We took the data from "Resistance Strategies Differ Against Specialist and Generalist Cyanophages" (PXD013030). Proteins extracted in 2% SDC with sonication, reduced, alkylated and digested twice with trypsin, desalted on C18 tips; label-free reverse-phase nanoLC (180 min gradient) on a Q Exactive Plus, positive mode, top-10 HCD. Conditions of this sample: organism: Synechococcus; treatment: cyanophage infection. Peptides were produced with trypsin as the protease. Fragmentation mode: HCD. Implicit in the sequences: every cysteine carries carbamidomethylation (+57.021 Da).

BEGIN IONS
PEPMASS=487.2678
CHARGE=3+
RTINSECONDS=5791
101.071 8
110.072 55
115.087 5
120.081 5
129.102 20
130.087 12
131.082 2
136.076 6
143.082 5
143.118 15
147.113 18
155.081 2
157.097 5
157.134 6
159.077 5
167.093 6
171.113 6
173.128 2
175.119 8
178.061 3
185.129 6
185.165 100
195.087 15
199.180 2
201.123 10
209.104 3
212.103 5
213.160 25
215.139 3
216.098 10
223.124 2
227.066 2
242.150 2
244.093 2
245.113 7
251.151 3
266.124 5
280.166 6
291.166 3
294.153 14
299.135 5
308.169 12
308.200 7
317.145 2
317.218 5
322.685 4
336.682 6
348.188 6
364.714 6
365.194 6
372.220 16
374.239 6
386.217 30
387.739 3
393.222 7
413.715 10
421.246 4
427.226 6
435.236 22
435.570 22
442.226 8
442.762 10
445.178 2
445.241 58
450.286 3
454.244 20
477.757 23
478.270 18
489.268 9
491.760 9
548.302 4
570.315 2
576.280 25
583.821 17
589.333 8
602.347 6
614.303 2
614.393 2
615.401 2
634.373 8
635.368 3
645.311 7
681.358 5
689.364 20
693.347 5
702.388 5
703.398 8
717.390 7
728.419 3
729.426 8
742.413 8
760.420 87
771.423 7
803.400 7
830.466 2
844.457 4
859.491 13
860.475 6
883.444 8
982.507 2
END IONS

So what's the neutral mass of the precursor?
The expression (m/z − 1.00728) × 3 evaluates to 1458.782 Da.

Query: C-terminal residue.
K, that is, lysine.

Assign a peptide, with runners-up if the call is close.
VGHAIVGHLMPGGSK
Reliability: high, 99%

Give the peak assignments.
y5 445.241, H immonium 110.072, b8++ 386.217, y6 576.280, y13+++ M+1 435.570, y13+++ 435.236, a2 129.102, y14+++ 454.244, y7 689.364, y1 147.113, y12++ 583.821, b3 294.153, int(GHL) 308.169, y1-NH3 130.087, y8++ 413.715, b9++ 442.762, y10++ 491.760, y9 883.444, y9++ 442.226, b8 771.423, y5-H2O 427.226, y4 348.188, b4 365.194, b2 157.097, int(PGG) 212.103, int(PGGS) 299.135, int(GHA) 266.124, y11++ 548.302, y3 291.166, y5++ 223.124, y10 982.507